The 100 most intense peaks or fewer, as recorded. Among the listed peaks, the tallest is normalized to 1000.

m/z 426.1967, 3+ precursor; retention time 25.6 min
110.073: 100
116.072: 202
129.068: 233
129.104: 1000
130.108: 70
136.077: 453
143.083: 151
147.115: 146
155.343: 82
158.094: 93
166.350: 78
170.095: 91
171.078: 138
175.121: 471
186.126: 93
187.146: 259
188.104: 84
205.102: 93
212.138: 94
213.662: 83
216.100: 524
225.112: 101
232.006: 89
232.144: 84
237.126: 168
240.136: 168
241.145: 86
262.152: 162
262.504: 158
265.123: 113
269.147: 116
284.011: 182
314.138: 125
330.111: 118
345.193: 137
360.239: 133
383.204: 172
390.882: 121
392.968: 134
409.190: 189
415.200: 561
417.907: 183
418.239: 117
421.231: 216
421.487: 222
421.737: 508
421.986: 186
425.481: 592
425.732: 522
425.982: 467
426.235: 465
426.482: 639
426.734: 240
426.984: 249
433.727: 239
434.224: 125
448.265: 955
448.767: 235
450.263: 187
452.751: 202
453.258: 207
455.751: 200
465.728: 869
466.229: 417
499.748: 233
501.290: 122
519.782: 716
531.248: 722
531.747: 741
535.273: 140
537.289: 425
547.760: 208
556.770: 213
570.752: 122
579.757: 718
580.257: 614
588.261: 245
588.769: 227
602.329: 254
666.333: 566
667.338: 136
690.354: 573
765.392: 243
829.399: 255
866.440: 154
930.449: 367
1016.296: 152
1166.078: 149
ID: TNMTYEKM(ox)SR
Reliability: 99%
Could also be: none
Precursor error: +7.4 ppm
Bonds covered: 9 of 9
Species: Homo sapiens
Residues the ladder does not order: none
Annotation: imm(Y) (136.077) | y1-17 (158.094) | y1 (175.121) | a2 (188.104) | y3(2+) (205.102) | b2 (216.100) | y2 (262.152) | y4(2+) (269.147) | b3-17 (330.111) | y3-64 (345.193) | y6-64(2+) (383.204) | y3 (409.190) | y6(2+) (415.200) | y7-64(2+) (433.727) | y7(2+) (465.728) | y7(2+) M+1 (466.229) | y8(2+) (531.248) | y8(2+) M+1 (531.747) | y4 (537.289) | y9-17(2+) (579.757) | y9-17(2+) M+1 (580.257) | y9(2+) (588.261) | y5-64 (602.329) | y5 (666.333) | y5 M+1 (667.338) | y6 (829.399) | y7 (930.449)

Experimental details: This sample is of Homo sapiens origin. Proteins were subjected to digestion with trypsin. The spectra were recorded with HCD fragmentation.